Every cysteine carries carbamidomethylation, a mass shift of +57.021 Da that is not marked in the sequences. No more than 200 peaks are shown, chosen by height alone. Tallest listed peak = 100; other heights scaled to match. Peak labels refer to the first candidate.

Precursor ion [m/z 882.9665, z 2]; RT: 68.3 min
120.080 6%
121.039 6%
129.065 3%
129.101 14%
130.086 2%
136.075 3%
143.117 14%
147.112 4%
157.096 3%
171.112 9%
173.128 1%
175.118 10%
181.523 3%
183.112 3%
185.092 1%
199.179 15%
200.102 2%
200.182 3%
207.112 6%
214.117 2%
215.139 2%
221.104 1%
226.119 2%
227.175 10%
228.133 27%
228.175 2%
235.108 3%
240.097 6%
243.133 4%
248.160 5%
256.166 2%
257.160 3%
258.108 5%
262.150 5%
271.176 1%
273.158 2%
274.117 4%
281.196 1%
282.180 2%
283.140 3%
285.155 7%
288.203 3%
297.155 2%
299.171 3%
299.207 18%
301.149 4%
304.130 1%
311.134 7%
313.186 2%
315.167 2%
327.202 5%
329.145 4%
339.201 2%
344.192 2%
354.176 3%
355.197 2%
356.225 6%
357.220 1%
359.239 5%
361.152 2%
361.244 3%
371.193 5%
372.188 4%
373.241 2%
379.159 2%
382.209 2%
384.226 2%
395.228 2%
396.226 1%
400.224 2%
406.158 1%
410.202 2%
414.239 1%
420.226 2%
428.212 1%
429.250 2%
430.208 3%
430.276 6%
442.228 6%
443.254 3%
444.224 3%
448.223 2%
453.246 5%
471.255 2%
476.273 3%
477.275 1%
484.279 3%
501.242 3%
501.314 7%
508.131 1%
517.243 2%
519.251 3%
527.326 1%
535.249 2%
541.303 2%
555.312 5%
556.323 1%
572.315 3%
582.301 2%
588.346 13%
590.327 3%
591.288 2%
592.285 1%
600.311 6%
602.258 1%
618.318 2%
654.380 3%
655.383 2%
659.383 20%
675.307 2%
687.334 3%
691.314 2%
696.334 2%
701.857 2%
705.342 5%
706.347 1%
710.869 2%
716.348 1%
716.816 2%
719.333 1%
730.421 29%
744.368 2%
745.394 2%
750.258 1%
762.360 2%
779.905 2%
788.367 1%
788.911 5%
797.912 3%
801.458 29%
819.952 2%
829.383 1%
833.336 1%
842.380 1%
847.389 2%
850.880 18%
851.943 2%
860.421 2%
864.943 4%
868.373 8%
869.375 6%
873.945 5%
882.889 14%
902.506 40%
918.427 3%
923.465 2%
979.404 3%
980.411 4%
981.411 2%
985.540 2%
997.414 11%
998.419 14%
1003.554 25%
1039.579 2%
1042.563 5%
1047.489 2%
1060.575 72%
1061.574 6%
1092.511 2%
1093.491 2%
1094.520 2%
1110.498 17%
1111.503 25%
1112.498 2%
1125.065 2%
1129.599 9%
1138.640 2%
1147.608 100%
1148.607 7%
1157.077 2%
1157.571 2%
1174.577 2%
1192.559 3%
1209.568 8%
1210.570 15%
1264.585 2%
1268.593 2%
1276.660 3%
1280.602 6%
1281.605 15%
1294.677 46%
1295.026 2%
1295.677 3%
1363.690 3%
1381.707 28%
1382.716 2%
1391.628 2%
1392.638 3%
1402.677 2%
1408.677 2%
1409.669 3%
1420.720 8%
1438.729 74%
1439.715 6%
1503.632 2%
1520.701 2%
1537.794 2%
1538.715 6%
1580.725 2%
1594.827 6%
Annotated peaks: y1 175.118 | y2 288.203 | y3 359.239 | y4 430.276 | y5 501.314 | y6 588.346 | y7 659.383 | y8 730.421 | y9 801.458 | y10 902.506 | y11 1003.554 | y12 1060.575 | y13 1147.608 | y14 1294.677 | y15 1381.707 | y16 1438.729 | y17 1537.794 | y18 1594.827 | y18(2+) 797.912 | b2 171.112 | b3 228.133 | b4 327.202 | b5 384.226 | b6 471.255 | y2-NH3 271.176 | y11-H2O 985.540 | y12-H2O 1042.563 | y13-H2O 1129.599 | y14-H2O 1276.660 | y15-H2O 1363.690 | y16-H2O 1420.720 | y16-H2O(2+) 710.869 | y18-H2O(2+) 788.911 | b6-H2O 453.246 | b7-H2O 600.311 | b9-H2O 744.368 | a2 143.117 | a4 299.207 | internal VG-CO 129.101 | internal VG 157.096 | internal SF-CO 207.112 | internal GVG 214.117 | internal SF 235.108 | internal VGV 256.166 | internal GVGS 301.149 | internal VGVG 313.186 | internal TAAA 315.167 | internal GSFS 379.159 | imm. F 120.080 | y12 13C 1061.574 | y13 13C 1148.607 | y14 13C 1295.677 | y15 13C 1382.716
Rank 1: AVGVGSFSGTTAAASAAAIR
Chance of being right: 0.99
Modified residues: none
Molecular formula: C75H125N23O26
Matched intensity: 58%
Bonds covered: 18 of 19
From protein: Protein root UVB sensitive 5 (KIW84_034206, A0A9D4Y0P6)
Taxon: Pisum sativum

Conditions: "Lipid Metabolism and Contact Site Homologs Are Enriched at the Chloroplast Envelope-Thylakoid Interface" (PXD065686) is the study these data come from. The sample was prepared from Lathyrus oleraceus. The sample: material: chloroplast membrane fraction; extract: sucrose gradient membrane fraction, in-gel tryptic digest. For digestion, trypsin was used. Data were collected on Orbitrap Eclipse.